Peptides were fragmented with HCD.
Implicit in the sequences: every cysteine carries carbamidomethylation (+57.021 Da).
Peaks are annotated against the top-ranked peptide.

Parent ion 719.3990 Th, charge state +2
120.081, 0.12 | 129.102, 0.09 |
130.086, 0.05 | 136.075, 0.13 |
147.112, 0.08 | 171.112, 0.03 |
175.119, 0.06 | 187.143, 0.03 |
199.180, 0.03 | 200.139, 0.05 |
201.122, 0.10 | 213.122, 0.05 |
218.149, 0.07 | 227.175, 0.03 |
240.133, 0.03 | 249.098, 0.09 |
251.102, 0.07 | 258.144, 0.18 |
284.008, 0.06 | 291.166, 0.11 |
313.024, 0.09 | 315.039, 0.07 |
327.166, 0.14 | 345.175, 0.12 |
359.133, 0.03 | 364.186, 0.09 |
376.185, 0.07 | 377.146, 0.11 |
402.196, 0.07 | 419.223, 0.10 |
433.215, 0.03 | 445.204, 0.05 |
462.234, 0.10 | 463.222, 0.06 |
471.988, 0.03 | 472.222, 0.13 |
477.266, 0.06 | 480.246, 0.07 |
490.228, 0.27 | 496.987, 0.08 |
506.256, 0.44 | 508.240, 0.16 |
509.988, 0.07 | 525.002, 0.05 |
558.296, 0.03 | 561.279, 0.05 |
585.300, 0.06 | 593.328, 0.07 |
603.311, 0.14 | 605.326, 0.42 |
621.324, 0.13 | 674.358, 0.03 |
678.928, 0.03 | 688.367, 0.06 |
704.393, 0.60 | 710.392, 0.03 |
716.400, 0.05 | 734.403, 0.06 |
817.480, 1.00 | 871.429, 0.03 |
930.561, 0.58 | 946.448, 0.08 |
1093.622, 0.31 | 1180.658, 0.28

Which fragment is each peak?
y1+ 147.112
y3+ 291.166
y4+ 419.223
y5+ 506.256
y6+ 605.326
y7+ 704.393
y8+ 817.480
y9+ 930.561
y10+ 1093.622
y11+ 1180.658
b3+ 258.144
b4+ 345.175
b5+ 508.240
b6+ 621.324
b7+ 734.403
y1-H2O+ 129.102
y1-NH3+ 130.086
y4-NH3+ 402.196
b3-H2O+ 240.133
b4-H2O+ 327.166
b5-H2O+ 490.228
b6-H2O+ 603.311
b7-H2O+ 716.400
a5+ 480.246
a6+ 593.328
p-H2O++ 710.392
internal-GL 171.112
internal-IL-CO 199.180
internal-LS 201.122
internal-IL 227.175
internal-SY 251.102
internal-LSY 364.186
imm Y 136.075

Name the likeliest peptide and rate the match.
SGLSYILVVSQGSK
Estimated confidence: 99%

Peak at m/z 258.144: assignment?
The peak at m/z 258.144 comes from b3+, that is, the first 3 residues (SGL), charge 1+.

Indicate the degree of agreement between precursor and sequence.
We calculate m/z 719.4010, so the error is -2.8 ppm.